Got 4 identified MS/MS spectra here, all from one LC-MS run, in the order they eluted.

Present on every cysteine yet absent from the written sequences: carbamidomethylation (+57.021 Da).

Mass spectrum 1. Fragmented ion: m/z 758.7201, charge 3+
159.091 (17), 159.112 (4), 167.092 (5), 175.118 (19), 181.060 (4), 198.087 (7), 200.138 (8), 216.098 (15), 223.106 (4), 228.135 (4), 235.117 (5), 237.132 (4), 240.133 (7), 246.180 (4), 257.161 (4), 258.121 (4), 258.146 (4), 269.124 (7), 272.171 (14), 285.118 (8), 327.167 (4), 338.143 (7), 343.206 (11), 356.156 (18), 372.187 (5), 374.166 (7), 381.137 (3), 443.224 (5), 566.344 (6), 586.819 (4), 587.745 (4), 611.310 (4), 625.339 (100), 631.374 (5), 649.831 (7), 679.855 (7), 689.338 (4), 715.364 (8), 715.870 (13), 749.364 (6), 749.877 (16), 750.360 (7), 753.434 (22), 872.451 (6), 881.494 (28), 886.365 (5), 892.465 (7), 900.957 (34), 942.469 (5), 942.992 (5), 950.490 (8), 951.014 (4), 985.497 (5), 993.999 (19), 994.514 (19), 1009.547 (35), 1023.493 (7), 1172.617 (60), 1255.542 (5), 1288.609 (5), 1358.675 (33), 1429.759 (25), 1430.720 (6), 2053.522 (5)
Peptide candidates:
* [+42.0106]-SQSVSSNLAWYQQKPGQAPR: 90%
Peaks accounted for:
175.118  y1
272.171  y2
343.206  y3
625.339  y6
753.434  y7
881.494  y8
1009.547  y9
1172.617  y10
586.819  y10^2
1358.675  y11
679.855  y11^2
1429.759  y12
715.364  y12^2
872.451  y15^2
198.087  internal QS-H2O
200.138  internal NL-CO
216.098  internal QS
228.135  internal NL
257.161  internal QK
258.121  internal AW
159.091  immonium W
715.870  y12^2 iso1

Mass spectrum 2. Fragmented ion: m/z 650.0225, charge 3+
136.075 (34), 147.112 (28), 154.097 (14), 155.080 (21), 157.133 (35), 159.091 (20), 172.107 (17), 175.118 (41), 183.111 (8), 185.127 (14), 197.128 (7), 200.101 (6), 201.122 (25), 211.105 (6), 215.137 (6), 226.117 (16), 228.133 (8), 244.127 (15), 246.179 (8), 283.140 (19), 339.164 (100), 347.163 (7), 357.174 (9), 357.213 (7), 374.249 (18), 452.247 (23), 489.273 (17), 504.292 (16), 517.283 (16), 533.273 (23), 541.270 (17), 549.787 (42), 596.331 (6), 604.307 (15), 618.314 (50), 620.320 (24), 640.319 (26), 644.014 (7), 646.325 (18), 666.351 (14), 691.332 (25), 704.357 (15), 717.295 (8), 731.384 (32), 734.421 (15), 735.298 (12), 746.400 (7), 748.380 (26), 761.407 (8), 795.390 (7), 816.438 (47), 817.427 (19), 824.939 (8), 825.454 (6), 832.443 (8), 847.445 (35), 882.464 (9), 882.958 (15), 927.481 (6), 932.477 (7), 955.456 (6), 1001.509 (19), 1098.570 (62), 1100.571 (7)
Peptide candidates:
* ALDKLKEFGNTLEDKAR: 99%
Peaks accounted for:
175.118  y1
374.249  y3
489.273  y4
618.314  y5
832.443  y7
640.319  y11^2
704.357  y12^2
824.939  y14^2
882.464  y15^2
185.127  b2
816.438  y14-NH3^2
1098.570  b10-H2O
549.787  b10-H2O^2
157.133  a2
644.014  prec-H2O^3
357.213  internal LDK
882.958  y15^2 iso1

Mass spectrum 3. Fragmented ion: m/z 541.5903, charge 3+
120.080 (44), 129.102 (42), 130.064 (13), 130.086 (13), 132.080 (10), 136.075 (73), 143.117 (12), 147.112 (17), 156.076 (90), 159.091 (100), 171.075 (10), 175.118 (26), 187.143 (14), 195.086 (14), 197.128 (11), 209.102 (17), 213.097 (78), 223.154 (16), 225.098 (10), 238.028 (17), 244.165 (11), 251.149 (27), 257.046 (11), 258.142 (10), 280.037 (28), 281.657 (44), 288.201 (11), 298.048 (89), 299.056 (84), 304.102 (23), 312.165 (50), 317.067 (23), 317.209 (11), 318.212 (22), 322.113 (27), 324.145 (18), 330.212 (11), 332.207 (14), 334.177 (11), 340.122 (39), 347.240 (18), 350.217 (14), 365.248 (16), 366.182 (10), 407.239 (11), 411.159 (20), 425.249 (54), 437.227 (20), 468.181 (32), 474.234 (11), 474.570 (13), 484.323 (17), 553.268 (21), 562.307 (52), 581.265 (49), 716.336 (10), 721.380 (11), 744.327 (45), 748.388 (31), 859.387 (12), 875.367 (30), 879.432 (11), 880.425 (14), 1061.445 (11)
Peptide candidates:
* DSHAGLYMWHLVGH: 99%
Peaks accounted for:
156.076  y1
213.097  y2
312.165  y3
425.249  y4
562.307  y5
281.657  y5^2
748.388  y6
879.432  y7
474.234  y12^3
340.122  b3
411.159  b4
468.181  b5
581.265  b6
744.327  b7
875.367  b8
1061.445  b9
195.086  y2-H2O
407.239  y4-H2O
322.113  b3-H2O
553.268  a6
716.336  a7
209.102  internal HA
223.154  internal HL-CO
225.098  internal SH
251.149  internal HL
324.145  internal WH
334.177  internal GLY
350.217  internal HLV
437.227  internal WHL
136.075  immonium Y
159.091  immonium W
474.570  y12^3 iso1

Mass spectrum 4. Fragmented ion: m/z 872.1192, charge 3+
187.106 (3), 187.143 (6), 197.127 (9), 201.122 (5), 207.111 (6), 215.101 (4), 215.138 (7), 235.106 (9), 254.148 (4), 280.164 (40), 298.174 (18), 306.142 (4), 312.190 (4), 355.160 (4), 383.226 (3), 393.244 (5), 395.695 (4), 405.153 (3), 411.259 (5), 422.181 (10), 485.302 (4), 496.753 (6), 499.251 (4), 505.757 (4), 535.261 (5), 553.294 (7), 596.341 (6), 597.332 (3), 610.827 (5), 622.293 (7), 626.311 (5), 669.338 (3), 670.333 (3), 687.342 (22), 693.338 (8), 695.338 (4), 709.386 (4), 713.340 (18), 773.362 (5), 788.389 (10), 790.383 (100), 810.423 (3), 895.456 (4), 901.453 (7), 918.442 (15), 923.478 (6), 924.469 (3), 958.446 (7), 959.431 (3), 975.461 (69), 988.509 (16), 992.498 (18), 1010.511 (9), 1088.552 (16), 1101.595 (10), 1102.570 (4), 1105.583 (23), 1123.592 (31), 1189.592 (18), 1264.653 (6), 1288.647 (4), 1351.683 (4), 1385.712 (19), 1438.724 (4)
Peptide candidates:
* GDVVMTQSPLSLPVTLGQPASISCR selected as M+1: 90%
Peaks accounted for:
422.181  y3
535.261  y4
622.293  y5
693.338  y6
790.383  y7
395.695  y7^2
918.442  y8
975.461  y9
1088.552  y10
1189.592  y11
1385.712  y13
405.153  y3-NH3
773.362  y7-NH3
187.106  internal DV-CO
187.143  internal TL-CO
197.127  internal PV
201.122  internal LS
215.101  internal DV
215.138  internal TL
280.164  internal SPL-H2O
298.174  internal SPL
411.259  internal PLSL
596.341  internal PVTLGQ

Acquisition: Sample origin: Homo sapiens. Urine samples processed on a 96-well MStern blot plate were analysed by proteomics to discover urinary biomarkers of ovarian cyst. Sample details: material: urine; method: MStern blot, Q Exactive, 75 min gradient, DDA. For these spectra the fragmentation method was HCD.